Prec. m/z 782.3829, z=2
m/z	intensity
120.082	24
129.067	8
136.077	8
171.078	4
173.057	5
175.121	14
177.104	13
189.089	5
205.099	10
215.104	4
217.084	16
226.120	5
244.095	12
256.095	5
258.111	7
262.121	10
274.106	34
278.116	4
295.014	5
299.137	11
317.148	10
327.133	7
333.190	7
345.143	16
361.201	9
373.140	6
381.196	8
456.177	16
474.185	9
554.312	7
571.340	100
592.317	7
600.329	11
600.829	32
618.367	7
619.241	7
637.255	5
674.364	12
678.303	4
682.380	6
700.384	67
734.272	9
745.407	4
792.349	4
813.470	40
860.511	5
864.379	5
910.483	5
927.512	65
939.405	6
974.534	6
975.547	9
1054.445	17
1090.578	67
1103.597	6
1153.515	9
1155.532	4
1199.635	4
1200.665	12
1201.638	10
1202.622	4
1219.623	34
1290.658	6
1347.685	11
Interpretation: TDGAEYNIEPLWR
Match confidence: firm, 99%
Also possible: nothing close
Mods: none
Calculated monoisotopic mass: 1562.7365 Da
Mass error: +9.4 ppm
Bonds covered: 10 of 12
Measured neutral mass: 1562.751 Da
Order not fixed by the main ion series: T1-D2, P10-L11
Fragment ions: 129.067 = internal-GA, 136.077 = imm Y, 173.057 = internal-DG, 175.121 = y1, 189.089 = a2, 217.084 = b2, 244.095 = internal-DGA, 256.095 = b3-H2O, 258.111 = internal-GAE, 274.106 = b3, 278.116 = internal-YN, 317.148 = a4, 327.133 = b4-H2O, 345.143 = b4, 361.201 = y2, 373.140 = internal-DGAE, 456.177 = b5-H2O, 474.185 = b5, 554.312 = y4-NH3, 571.340 = y4, 619.241 = b6-H2O, 637.255 = b6, 682.380 = y5-H2O, 700.384 = y5, 734.272 = b7-NH3, 813.470 = y6, 864.379 = b8, 910.483 = y7-NH3, 927.512 = y7, 1090.578 = y8, 1219.623 = y9, 1290.658 = y10, 1347.685 = y11

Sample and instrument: The specimen is from Homo sapiens. Fragmented using HCD.